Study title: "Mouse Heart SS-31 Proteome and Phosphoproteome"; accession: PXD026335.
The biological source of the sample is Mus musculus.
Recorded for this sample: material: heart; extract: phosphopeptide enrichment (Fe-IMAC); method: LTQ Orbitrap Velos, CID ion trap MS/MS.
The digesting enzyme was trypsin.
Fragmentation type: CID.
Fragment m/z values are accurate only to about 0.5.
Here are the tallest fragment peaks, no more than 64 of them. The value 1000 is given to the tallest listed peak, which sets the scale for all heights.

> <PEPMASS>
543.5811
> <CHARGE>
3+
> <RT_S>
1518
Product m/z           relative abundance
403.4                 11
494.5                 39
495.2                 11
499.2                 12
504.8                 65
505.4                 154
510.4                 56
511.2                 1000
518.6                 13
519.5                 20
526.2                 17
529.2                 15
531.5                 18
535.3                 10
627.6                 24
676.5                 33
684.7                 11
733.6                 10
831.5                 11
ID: YNSHSLENES[Phospho]IKK
Confidence: likely
Other possibilities: YNS[Phospho]HSLENESIKK, unlikely; YNSHS[Phospho]LENESIKK, unlikely
The peaks do not settle the modification site.
Explained peaks (best match):
precursor-H3PO4+++: 511.2
y11-H3PO4++: 627.6
y11++: 676.5